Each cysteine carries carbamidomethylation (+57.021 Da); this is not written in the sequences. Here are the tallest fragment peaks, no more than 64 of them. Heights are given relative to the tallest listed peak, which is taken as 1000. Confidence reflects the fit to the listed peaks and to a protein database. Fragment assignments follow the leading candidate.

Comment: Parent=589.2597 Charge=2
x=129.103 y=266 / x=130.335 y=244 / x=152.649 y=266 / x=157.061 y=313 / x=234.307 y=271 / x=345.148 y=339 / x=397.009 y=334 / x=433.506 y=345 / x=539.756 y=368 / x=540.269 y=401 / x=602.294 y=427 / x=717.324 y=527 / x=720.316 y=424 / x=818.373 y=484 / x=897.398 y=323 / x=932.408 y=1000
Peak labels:
- b2-H2O, 157.061
- y4, 602.294
- y5, 717.324
- y6, 818.373
- y7, 932.408
ID: SSANTDYYTR [0.90]
Mods: none | Formula: C49H72N14O20 | Theoretical neutral mass: 1176.5047 Da | Matched intensity: 43% | From protein: Pyruvate dehydrogenase E1 component subunit alpha (LOC113499844, A0A7E5W6S4)

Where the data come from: The study covers Spodoptera frugiperda and Trichoplusia ni. Recorded for this sample: strain: High Five; material: cells; extract: tryptic peptides, high pH reversed-phase prefractionated; method: MaxQuant Andromeda peak list, HCD FTMS. The sample was digested using trypsin. Multiply charged fragments may be listed at their singly charged m/z, since the data were charge-deconvoluted.